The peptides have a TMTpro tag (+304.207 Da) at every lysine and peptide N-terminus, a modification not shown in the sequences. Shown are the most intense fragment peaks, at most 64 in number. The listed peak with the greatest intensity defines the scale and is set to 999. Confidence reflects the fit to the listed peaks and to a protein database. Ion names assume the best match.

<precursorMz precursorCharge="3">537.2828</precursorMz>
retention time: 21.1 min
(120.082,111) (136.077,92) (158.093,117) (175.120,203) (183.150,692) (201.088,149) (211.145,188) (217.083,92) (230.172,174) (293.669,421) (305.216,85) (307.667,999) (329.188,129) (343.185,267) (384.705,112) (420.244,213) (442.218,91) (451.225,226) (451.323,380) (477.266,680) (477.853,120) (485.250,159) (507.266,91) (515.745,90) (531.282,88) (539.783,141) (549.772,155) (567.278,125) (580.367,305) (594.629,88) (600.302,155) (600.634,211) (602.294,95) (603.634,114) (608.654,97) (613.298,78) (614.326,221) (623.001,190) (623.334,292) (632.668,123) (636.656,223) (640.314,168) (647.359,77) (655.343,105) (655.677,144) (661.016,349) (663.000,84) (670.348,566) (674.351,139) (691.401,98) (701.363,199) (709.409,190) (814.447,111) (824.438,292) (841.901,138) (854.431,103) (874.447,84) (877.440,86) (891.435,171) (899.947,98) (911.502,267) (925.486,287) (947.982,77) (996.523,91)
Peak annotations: {"305.216": "whole tag", "307.667": "b3++", "343.185": "b4++", "384.705": "b5-H2O++", "420.244": "b1", "442.218": "b6-H2O++", "451.225": "b6++", "451.323": "y1", "477.266": "b2", "515.745": "b7++", "531.282": "prec-H2O+++", "580.367": "y2", "614.326": "b3", "691.401": "y3-H2O", "709.409": "y3", "824.438": "y4", "925.486": "y5", "996.523": "y6"}
Rank 1: DGHATDEEK 0.90
PTMs: only the fixed ones; Molecular formula: C55[13C]14H110N14[15N]4O25; Precursor error: +1.6 ppm; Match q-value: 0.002; Protein match: Transforming acidic coiled-coil-containing protein 1 (Tacc1, Q6Y685); Residues: 497-505; Observed mass: 1608.827 Da; Order not fixed by the main ion series: none

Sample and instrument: Source species: Mus musculus. The study examines how protein solubility changes in the mouse hippocampus during aging, profiling soluble and insoluble protein fractions. Samples from different ages and fractions were labelled with 18-plex TMT, pooled, and fractionated by basic pH reverse phase chromatography, so each run holds all conditions. Recorded for this sample: run type: fraction series; material: hippocampus; fraction: 10. Protease used: trypsin. Instrument used: Orbitrap Exploris 480. Fragmentation used: HCD.